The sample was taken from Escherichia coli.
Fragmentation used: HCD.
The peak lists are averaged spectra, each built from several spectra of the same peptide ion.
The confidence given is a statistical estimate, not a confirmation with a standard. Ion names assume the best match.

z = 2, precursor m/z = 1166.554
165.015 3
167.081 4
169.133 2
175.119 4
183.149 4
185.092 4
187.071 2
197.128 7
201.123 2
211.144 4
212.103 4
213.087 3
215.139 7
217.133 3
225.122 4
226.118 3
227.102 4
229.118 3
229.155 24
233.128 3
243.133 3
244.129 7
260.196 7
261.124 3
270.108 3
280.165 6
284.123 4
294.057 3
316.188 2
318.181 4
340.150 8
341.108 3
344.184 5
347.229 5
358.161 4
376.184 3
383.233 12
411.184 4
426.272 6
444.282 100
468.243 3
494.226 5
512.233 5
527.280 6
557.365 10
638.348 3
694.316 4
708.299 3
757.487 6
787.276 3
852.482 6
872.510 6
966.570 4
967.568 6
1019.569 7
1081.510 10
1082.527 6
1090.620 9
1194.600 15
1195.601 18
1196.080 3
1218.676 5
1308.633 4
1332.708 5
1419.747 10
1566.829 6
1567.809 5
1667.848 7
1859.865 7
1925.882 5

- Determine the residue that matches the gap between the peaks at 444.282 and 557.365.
  Gap of 113.083 observed, consistent with residue mass 113.084 for leucine or isoleucine (L/I).

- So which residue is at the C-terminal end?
  Lysine, K.

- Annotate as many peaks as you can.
  167.08 int PS-H2O, 183.15 int IP-CO, 185.09 int PS, 187.07 int DA, 201.12 int SL, 211.14 int IP, 215.14 a2, 225.12 b2-H2O, 229.12 int ID, 243.13 b2, 260.20 y2, 340.15 b3-H2O, 347.23 y3, 358.16 b3, 411.18 b4-H2O, 426.27 y4-H2O, 444.28 y4, 512.23 b5-H2O, 557.37 y5, 757.49 y7, 872.51 y8, 1019.57 y9, 1090.62 y10, 1218.68 y11, 1332.71 y12, 1419.75 y13, 1566.83 y14, 1567.81 y14 isotope, 1667.85 y15

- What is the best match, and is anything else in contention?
  EIDATC[+31.9898]TFSNQAFDSLIPSLK
Match confidence: 99%
Competing matches: none

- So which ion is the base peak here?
  The ion y4 gives the peak at m/z 444.282; it corresponds to the last 4 residues (PSLK), charge 1+.

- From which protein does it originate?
  Putative ABC transporter arginine-binding protein 2 (artI, P30859), residues 57 to 77.

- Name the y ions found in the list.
  y2, y3, y4, y5, y7, y8, y9, y10, y11, y12, y13, y14 and y15.

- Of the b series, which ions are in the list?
  b2 and b3.